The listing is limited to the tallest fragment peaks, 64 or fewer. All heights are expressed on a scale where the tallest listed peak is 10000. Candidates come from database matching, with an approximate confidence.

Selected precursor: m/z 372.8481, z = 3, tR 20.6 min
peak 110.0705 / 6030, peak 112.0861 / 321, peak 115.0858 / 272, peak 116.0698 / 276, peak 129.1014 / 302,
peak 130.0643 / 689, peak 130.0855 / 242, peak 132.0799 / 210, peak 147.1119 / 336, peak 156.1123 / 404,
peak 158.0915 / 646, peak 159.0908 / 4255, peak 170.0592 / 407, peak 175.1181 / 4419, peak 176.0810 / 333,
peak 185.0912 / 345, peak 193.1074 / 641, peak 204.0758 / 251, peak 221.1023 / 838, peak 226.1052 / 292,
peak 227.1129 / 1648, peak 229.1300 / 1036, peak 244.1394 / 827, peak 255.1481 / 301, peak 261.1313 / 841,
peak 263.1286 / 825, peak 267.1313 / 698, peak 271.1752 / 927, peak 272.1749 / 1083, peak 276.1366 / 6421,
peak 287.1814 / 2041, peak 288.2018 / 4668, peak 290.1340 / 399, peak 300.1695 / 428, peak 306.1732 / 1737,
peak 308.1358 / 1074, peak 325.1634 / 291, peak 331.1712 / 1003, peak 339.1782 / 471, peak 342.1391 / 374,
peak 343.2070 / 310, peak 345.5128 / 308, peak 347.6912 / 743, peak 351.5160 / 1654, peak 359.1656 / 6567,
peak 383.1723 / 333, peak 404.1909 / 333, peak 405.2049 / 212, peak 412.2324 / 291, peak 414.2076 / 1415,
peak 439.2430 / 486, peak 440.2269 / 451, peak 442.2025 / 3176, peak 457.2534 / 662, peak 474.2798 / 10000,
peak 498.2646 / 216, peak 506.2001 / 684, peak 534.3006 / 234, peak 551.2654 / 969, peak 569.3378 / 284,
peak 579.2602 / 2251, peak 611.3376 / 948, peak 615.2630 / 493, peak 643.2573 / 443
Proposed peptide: SRDM[+15.9949]HWLR - 99%
Theoretical neutral mass: 1115.5294 Da
Mass error: -6.2 ppm
Explained intensity: 69%
Bonds covered: 6 of 7
Protein match: 4Fe-4S ferredoxin, iron-sulfur binding domain protein (Fjoh_1635, A5FJF2)
Position in protein: 790-797
Order taken from the database: S1-R2
Fragment ions: 110.0705 (immonium H); 112.0861 (immonium R-NH3); 158.0915 (y1-NH3+); 159.0908 (immonium W); 175.1181 (y1+); 227.1129 (b2-NH3+); 229.1300 (y3-NH3++); 244.1394 (b2+); 271.1752 (y2-NH3+); 272.1749 (int. WL-CO); 288.2018 (y2+); 300.1695 (int. WL); 306.1732 (y4++); 331.1712 (a3+); 342.1391 (b3-NH3+); 351.5160 (precursor-CH4SO+++); 359.1656 (b3+); 442.2025 (b4-CH4SO+); 457.2534 (y3-NH3+); 474.2798 (y3+); 506.2001 (b4+); 579.2602 (b5-CH4SO+); 611.3376 (y4+); 615.2630 (a5+); 643.2573 (b5+)

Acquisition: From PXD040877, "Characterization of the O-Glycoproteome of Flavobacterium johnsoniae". The sample originates from Flavobacterium johnsoniae UW101. The digestion used trypsin. Mass spectrometer used: Orbitrap Fusion Lumos.